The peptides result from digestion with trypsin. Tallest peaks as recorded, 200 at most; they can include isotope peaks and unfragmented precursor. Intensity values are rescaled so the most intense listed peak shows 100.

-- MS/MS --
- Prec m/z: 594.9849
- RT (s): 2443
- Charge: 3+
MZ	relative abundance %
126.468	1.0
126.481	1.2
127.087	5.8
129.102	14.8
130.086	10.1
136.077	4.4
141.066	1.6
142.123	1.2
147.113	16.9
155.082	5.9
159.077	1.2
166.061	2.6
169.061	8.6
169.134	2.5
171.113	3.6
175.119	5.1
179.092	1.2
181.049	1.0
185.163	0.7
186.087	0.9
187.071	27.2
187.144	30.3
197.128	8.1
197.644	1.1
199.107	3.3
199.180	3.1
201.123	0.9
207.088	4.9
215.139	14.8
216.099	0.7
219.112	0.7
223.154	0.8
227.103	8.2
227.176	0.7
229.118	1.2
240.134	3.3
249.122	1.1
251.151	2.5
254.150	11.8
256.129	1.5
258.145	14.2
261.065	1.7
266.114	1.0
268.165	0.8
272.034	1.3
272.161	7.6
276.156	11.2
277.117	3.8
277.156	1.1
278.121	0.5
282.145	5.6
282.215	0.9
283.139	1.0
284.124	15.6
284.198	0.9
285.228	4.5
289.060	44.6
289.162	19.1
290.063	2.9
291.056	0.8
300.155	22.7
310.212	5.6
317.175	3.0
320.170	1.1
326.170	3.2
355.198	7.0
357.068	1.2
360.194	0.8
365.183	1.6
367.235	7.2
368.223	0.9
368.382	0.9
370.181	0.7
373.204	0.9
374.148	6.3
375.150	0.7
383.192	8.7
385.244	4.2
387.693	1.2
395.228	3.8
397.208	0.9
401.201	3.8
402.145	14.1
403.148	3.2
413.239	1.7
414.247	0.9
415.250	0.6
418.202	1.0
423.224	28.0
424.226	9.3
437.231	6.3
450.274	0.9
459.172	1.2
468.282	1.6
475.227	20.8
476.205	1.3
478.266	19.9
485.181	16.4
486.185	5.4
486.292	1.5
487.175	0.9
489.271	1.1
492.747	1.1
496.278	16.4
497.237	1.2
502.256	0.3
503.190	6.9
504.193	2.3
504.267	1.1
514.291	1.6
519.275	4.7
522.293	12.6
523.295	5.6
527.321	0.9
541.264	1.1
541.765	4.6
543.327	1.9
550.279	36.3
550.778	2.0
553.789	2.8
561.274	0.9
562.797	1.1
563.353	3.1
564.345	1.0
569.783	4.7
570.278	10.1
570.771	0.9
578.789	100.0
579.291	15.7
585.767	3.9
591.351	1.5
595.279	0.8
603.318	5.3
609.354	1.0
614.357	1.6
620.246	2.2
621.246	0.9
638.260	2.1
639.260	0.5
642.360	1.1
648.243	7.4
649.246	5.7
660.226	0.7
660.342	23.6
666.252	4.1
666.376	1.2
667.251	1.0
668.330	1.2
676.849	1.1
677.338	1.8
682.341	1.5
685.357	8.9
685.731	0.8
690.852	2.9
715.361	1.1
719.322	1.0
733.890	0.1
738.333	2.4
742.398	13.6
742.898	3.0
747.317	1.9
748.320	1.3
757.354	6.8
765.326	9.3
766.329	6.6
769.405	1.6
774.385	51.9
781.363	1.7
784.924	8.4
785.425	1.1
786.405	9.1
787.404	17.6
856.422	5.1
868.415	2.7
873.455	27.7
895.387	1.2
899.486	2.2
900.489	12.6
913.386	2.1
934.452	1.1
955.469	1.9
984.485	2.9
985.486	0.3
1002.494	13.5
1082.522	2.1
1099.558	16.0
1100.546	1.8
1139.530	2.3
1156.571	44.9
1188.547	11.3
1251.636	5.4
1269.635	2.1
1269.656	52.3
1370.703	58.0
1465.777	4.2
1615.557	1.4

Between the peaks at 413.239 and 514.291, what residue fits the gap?
The gap comes to 101.052. The residue that fits is threonine (T), residue mass 101.048.

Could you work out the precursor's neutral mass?
By the relation M = (m/z − 1.00728) × 3, M is 1781.933 Da.

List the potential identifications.
EGILTIGPEVNGKGENR [confident]

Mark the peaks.
175.119 y1 +R, 289.162 y2 +N, 418.202 y3 +E, 475.227 y4 +G, 603.318 y5 +K, 660.342 y6 +G, 774.385 y7 +N, 387.693 y7^2, 873.455 y8 +V, 437.231 y8^2, 1002.494 y9 +E, 1099.558 y10 +P, 550.279 y10^2, 1156.571 y11 +G, 578.789 y11^2, 1269.656 y12 +I, 1370.703 y13 +T, 742.398 y14^2 +L, 187.071 b2 +EG, 300.155 b3 +I, 413.239 b4 +L, 514.291 b5 +T, 757.354 y7-NH3, 856.422 y8-NH3, 984.485 y9-H2O, 492.747 y9-H2O^2, 1082.522 y10-NH3, 541.765 y10-NH3^2, 569.783 y11-H2O^2, 570.278 y11-NH3^2, 1251.636 y12-H2O, 676.849 y13-H2O^2, 677.338 y13-NH3^2, 1465.777 y14-H2O, 733.890 y14-NH3^2, 169.061 b2-H2O, 282.145 b3-H2O, 395.228 b4-H2O, 496.278 b5-H2O, 609.354 b6-H2O, 666.376 b7-H2O, 159.077 a2, 272.161 a3, 385.244 a4, 486.292 a5, 127.087 internal-GP-CO, 155.082 internal-GP, 171.113 internal-GI, 187.144 internal-LT-CO, 197.128 internal-LT-H2O, 199.107 internal-PE-CO, 199.180 internal-IL-CO, 201.123 internal-EV-CO, 215.139 internal-LT, 227.103 internal-PE, 227.176 internal-IL, 229.118 internal-EV, 266.114 internal-GPE-H2O, 268.165 internal-IGP, 284.124 internal-GPE, 284.198 internal-GIL, 326.170 internal-PEV, 383.192 internal-GPEV, 397.208 internal-IGPE, 497.237 internal-PEVNG, 414.247 b4+i, 550.778 y10^2+i, 579.291 y11^2+i, 742.898 y14^2+i, 985.486 y9-H2O+i

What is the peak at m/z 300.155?
m/z 300.155: b3, the first 3 residues (EGI), charge 1+.